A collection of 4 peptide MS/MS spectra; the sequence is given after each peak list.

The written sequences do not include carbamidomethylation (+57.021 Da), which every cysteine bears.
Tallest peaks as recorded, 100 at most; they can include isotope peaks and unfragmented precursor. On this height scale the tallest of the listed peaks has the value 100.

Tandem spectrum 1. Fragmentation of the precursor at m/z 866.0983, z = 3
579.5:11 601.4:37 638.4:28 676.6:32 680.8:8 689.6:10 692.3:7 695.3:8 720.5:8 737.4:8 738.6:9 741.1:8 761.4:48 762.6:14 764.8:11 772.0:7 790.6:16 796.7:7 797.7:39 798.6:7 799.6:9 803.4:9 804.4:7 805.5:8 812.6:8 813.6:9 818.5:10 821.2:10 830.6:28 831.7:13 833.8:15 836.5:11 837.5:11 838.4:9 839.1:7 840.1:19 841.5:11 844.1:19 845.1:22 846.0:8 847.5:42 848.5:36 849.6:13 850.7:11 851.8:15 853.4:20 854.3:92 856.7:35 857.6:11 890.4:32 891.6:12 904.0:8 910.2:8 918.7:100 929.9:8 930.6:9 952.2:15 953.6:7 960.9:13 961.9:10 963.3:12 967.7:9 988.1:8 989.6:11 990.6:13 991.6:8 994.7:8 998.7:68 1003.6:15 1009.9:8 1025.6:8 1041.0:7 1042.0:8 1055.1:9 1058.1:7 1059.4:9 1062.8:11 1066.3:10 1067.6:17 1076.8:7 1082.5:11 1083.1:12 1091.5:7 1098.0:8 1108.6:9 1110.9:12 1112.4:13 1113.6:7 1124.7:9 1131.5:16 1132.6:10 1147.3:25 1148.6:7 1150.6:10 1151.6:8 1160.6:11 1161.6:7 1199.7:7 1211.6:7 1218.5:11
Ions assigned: y5 at 601.4 | y6 +C at 761.4 | y7 +E at 890.4 | y8 +L at 1003.6 | y10 +GA at 1131.5 | y11 +S at 1218.5 | y17++ at 839.1 | b6 at 676.6 | b17++ at 797.7 | b18++ +L at 854.3 | b19++ +E at 918.7 | b20++ +C at 998.7 | b23++ +PAE at 1147.3 | b24++ +E at 1211.6 | y6 M+1 at 762.6 | y10 M+1 at 1132.6
First choice: HNVVIIPFGGGTSVSGALECPAEER
Confidence: 99%
Other contenders: nothing close
Intensity explained: 36%; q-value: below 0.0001

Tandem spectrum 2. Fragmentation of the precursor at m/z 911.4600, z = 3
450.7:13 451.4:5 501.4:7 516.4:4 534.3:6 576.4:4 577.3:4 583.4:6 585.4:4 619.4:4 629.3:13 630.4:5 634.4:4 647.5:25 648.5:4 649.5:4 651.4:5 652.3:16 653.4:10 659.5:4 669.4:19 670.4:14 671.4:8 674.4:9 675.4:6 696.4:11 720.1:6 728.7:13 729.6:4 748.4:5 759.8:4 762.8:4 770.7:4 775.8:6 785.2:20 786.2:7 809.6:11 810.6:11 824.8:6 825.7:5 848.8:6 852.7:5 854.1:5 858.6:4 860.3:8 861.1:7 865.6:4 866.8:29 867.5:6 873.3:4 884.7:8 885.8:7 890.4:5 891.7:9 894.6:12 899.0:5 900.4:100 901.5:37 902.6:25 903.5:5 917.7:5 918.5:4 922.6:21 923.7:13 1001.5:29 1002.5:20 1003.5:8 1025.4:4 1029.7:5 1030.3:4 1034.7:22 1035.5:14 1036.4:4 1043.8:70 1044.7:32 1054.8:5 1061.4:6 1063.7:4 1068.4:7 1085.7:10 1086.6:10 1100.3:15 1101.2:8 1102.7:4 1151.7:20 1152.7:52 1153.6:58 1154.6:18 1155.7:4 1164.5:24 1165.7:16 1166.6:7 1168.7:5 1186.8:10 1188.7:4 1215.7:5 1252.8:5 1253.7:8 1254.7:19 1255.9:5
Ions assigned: y6 at 674.4 | y8 +PE at 900.4 | y8++ at 450.7 | y9 +T at 1001.5 | y10 +Y at 1164.5 | y19++ at 1043.8 | y20++ +I at 1100.3 | b5 at 534.3 | b6 +I at 647.5 | b14++ at 728.7 | b15++ +I at 785.2 | b16++ +Y at 866.8 | y19-H2O++ at 1034.7 | b6-H2O at 629.3 | b6-H2O M+1 at 630.4 | b6 M+1 at 648.5 | y8 M+1 at 901.5 | y9 M+1 at 1002.5
First choice: ATDM[+15.9949]VIPGNGKLELIYTPEGGQEQR
Confidence: 90%
Other contenders: nothing close
Intensity explained: 38%; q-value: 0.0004

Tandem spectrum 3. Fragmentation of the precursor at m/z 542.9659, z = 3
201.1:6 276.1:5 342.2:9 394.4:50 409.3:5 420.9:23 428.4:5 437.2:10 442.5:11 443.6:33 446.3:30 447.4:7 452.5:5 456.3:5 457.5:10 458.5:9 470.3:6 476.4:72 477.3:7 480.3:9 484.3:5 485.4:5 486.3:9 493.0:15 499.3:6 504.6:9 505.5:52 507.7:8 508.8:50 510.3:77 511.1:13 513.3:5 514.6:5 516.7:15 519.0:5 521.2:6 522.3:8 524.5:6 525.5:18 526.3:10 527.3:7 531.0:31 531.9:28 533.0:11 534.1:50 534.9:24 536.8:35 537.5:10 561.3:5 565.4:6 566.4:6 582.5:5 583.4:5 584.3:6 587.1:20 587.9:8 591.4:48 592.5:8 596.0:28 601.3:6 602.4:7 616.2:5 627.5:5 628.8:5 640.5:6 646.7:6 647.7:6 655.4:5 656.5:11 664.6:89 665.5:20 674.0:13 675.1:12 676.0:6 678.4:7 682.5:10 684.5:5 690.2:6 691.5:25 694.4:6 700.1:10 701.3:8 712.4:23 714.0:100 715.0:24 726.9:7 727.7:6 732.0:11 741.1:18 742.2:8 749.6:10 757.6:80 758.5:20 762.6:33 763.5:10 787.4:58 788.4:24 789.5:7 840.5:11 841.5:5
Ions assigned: y4 at 446.3 | y5 +D at 561.3 | y7 +PE at 787.4 | y7++ at 394.4 | y10++ +QFK at 596.0 | y11++ +H at 664.6 | y11+++ at 443.6 | y12++ +V at 714.0 | y12+++ at 476.4 | y13++ +S at 757.6 | y13+++ at 505.5 | b2 +LS at 201.1 | b4 +VH at 437.2 | b5 +Q at 565.4 | b6 +F at 712.4 | b7 +K at 840.5 | b7++ at 420.9 | b9++ +PE at 534.1 | b10++ +D at 591.4 | b12++ +IS at 691.5 | b13++ +V at 741.1 | b6-H2O at 694.4 | b12-H2O++ at 682.5 | b13-H2O++ at 732.0 | y4 M+1 at 447.4 | y7 M+1 at 788.4 | b7 M+1 at 841.5
First choice: LSVHQFKPEDISVK
Confidence: 99%
Other contenders: nothing close
Intensity explained: 51%; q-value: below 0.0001; Protein: Alpha-crystallin B chain (CGI_10012084, K1PS84); Protein's organism: Magallana gigas

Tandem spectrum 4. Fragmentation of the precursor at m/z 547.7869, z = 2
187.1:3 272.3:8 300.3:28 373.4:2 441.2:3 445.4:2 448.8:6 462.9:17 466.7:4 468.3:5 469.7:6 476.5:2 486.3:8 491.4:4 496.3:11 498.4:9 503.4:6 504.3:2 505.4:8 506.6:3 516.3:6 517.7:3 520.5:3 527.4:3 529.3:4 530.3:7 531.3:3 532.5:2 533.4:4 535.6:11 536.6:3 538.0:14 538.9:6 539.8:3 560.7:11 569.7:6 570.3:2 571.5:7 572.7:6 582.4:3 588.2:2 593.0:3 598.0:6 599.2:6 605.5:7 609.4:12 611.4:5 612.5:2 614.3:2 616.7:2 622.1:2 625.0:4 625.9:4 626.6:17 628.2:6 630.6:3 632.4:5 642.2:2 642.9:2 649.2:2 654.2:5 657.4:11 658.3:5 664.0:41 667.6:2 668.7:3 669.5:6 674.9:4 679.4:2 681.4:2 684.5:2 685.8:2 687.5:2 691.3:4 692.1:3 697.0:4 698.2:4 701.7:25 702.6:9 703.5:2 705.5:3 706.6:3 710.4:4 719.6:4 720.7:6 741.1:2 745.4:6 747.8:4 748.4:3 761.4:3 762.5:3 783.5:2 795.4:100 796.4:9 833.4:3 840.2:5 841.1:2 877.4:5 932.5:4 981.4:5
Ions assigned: y4 at 496.3 | y5 +L at 609.4 | y6 +W at 795.4 | y7 +W at 981.4 | b2 +IW at 300.3 | b3 +W at 486.3 | b6 +LYD at 877.4 | b3-H2O at 468.3 | a2 at 272.3 | y6 M+1 at 796.4
First choice: IWWLYDAK
Confidence: 99%
Other contenders: nothing close
Intensity explained: 29%; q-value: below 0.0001

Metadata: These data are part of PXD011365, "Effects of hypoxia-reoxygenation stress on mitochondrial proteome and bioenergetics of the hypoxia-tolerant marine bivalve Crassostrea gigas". The sample was prepared from Magallana gigas. Digestion: trypsin. Fragment m/z values are accurate only to about 0.5.